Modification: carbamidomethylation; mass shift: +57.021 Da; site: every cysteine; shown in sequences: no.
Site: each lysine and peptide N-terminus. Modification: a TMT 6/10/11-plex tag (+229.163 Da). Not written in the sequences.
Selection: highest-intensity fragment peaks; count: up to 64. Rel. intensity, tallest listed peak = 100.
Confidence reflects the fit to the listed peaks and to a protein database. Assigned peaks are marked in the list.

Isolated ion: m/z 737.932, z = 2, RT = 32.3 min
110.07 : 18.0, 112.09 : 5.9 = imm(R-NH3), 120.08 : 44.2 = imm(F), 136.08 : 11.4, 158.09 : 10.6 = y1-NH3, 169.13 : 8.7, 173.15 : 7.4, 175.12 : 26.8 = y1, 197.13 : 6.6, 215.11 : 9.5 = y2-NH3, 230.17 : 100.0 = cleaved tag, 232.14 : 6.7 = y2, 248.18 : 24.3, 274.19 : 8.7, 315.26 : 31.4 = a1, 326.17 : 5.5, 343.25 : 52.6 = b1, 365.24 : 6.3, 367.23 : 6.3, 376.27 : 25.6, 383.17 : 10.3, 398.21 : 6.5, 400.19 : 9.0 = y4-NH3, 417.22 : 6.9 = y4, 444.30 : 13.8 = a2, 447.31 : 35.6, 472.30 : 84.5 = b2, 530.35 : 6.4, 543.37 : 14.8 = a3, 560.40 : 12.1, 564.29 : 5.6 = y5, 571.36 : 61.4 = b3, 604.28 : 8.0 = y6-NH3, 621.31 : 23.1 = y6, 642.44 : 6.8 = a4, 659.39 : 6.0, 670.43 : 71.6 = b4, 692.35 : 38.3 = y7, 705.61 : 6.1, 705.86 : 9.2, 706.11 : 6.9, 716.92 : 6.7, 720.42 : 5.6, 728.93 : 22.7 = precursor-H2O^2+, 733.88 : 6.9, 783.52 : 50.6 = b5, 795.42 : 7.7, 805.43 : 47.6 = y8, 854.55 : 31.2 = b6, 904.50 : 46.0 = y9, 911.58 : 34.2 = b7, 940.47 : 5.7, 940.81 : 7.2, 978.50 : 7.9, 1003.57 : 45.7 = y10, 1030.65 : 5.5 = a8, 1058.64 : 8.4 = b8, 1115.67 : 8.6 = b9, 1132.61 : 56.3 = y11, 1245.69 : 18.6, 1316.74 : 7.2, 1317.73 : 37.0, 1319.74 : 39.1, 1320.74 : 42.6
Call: LEVVLAGFGQGR (0.99)
Modifications: only the fixed ones
Formula: C64[13C]4H112N17[15N]O18
Calculated mass: 1473.8507 Da
Cleavages seen: 11 of 11
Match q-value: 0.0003
From protein: Small ribosomal subunit protein uS11m (CTHT_0056440, G0SC97)
Residues whose order the peaks leave open: none

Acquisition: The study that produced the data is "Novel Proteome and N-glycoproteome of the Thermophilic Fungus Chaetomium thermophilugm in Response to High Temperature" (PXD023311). Organism(s): Thermochaetoides thermophila. Proteins were proteolysed with trypsin. Instrument: Q Exactive Plus; fragmentation: HCD.